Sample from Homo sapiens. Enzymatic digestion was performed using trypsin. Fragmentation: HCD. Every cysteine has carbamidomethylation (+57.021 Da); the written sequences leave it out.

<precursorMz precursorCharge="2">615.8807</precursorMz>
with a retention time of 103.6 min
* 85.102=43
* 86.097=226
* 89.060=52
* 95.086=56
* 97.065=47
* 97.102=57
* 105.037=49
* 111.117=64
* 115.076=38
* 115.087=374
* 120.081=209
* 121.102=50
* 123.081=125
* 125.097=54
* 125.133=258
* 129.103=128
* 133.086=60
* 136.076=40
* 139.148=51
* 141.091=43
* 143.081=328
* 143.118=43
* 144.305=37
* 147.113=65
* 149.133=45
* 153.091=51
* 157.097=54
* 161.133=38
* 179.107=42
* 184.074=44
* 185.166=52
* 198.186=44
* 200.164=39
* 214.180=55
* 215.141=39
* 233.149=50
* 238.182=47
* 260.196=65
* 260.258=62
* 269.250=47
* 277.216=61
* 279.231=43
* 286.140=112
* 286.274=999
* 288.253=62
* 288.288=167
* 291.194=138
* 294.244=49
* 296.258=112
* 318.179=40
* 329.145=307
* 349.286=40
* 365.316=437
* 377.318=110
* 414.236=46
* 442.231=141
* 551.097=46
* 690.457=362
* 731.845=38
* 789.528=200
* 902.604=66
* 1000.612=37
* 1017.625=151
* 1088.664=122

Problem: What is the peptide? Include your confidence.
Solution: [+43.0058]-VADLVGFLLLK (0.90)

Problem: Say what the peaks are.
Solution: imm(L/I) 86.097; a1 115.087; imm(F) 120.081; y1-18 129.103; b1 143.081; y1 147.113; y2 260.196; GFL internal 318.179; b3 329.145; a4 414.236; b4 442.231; y6 690.457; y7 789.528; y8 902.604; y9-17 1000.612; y9 1017.625; y10 1088.664

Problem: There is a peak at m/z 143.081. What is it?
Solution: That peak, m/z 143.081, is b1: the first residue (V), charge 1+.

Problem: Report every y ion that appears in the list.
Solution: y1, y2, y6, y7, y8, y9 and y10.